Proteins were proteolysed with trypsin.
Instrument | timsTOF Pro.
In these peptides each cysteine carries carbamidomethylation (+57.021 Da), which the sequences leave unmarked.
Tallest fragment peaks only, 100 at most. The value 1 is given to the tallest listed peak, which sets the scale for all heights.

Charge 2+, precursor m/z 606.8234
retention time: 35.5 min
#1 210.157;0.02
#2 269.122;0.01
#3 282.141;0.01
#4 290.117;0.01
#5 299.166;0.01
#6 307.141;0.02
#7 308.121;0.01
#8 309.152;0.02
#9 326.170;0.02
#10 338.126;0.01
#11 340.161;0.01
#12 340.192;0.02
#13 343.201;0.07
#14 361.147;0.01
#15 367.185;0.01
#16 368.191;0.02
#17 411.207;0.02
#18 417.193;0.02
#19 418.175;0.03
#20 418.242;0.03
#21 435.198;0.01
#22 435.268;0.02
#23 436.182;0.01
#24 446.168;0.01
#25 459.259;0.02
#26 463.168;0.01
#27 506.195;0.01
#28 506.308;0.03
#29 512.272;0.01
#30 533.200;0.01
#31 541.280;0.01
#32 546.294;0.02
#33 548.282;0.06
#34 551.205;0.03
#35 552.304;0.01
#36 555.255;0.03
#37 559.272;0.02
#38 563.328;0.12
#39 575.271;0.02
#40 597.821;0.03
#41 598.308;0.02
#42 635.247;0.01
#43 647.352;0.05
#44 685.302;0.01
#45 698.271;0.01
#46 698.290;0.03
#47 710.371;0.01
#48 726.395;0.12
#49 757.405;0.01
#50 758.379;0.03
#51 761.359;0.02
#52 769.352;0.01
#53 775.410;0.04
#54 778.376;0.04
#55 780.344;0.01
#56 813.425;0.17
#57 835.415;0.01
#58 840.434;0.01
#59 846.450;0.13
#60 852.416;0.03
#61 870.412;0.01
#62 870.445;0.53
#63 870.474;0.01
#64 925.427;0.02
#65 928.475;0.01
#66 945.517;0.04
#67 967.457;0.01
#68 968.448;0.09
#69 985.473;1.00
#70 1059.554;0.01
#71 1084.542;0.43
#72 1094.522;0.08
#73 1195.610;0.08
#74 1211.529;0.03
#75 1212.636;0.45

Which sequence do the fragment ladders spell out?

Precursor neutral mass is 1211.632 Da (m/z 606.8234, charge state 2+).

y-ion series, C-terminus onward, starting at 19.018 (water plus a proton):
y(n) 435.268: +416.250 = unidentified residues
y(n) 506.308: +71.040 = A
y(n) 563.328: +57.020 = G
y(n) 726.395: +163.067 = Y
y(n) 813.425: +87.030 = S
y(n) 870.445: +57.020 = G
y(n) 985.473: +115.028 = D
y(n) 1084.542: +99.069 = V
From the last y ion to the intact peptide (MH+): 128.10 = K

We read the b series from the N-terminus, starting from a proton (1.007):
b(n) 343.201: +342.194 = a gap that may be R + W (this step gives no order)
b(n) 778.376: +435.175 = unidentified residues
b(n) 925.427: +147.051 = F
From the last b ion up to MH+ less water: 269.20 = a gap that may be L/I + R (this step gives no order)

Reading, N- to C-terminus: KVDGSYGAF<269.20> (unresolved stretches are given as masses).

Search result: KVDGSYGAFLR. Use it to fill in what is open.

269.20 Da is LR, whose residues add up to 269.185.
The peptide's calculated mass is 1211.630 Da.

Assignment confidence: almost certain, 99%
Peak identities:
210.157: b2-H2O
308.121: int GSY
326.170: b3-NH3
343.201: b3
418.242: y3-NH3
435.268: y3
506.308: y4
546.294: y5-NH3
563.328: y5
597.821: prec-H2O^2
598.308: prec-NH3^2
726.395: y6
778.376: b8
813.425: y7
870.445: y8
925.427: b9
967.457: y9-H2O
968.448: y9-NH3
985.473: y9
1084.542: y10
1212.636: prec